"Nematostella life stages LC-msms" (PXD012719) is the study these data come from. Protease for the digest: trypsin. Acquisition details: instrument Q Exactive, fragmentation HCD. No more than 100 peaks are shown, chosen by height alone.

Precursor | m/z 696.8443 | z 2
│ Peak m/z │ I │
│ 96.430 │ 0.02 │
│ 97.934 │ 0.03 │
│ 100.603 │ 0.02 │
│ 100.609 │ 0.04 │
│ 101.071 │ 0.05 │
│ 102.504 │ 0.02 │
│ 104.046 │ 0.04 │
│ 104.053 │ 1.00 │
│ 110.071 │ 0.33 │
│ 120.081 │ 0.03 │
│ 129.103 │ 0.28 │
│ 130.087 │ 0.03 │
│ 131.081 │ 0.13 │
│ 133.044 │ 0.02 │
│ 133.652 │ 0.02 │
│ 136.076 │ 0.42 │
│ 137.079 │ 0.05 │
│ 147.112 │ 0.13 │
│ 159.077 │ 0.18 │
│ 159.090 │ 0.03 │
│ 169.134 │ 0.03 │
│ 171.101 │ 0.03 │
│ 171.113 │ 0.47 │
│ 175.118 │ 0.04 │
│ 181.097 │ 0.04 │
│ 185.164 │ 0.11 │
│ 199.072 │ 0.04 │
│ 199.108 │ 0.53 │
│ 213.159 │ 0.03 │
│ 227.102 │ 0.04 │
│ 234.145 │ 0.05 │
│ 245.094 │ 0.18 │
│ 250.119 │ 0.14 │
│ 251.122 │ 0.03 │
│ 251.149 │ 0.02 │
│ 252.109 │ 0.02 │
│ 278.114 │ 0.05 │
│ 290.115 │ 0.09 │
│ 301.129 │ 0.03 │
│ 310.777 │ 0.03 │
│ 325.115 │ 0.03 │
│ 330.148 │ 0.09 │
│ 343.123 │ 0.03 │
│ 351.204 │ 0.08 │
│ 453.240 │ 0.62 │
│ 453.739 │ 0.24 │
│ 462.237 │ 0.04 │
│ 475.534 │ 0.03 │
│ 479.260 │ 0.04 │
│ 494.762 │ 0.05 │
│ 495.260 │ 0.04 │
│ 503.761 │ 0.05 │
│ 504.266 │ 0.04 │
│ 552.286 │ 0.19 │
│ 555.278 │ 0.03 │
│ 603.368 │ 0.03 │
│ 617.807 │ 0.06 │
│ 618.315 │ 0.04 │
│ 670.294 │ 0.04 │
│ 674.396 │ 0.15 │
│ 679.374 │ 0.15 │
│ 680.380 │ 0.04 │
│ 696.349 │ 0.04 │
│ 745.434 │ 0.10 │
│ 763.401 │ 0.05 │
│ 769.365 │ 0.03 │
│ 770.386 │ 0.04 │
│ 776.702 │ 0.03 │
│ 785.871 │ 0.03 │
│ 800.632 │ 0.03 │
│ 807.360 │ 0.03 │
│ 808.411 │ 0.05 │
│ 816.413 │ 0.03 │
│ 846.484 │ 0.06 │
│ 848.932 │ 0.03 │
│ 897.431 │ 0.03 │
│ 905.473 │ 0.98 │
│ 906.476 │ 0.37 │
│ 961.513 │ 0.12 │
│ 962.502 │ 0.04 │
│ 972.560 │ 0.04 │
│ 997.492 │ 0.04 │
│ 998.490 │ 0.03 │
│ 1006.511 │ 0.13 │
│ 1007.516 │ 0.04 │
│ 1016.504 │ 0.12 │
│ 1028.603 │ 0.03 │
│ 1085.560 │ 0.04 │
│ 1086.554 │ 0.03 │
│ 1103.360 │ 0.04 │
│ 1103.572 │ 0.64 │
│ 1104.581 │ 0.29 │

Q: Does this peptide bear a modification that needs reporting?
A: No, none.

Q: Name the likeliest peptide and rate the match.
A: SAMPTPESLQGFK
Estimated confidence: very high, 99%
Other candidates: -

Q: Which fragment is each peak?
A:
ion	m/z
imm. M	104.053
y8	905.473
y10	1103.572
y8 2+	453.240
int PT	199.108
int PT-CO	171.113
y8 M+1	906.476
y10 M+1	1104.581
y1-H2O	129.103
y8 2+ M+1	453.739
y10 2+	552.286
b2	159.077
y6	679.374
y9	1006.511
y1	147.112
a2	131.081
int MPT	330.148
b3	290.115
y3	351.204
y11 2+	617.807
y9-H2O 2+	494.762
y7	808.411
y9 2+	503.761
imm. Q	101.071
y9-H2O 2+ M+1	495.260
int PE	227.102
y10-H2O	1085.560
int PT-H2O	181.097
y9 M+1	1007.516
y6 M+1	680.380
y4-NH3	462.237
y4	479.260
y9 2+ M+1	504.266
y1-NH3	130.087
int PESLQ	555.278
imm. F	120.081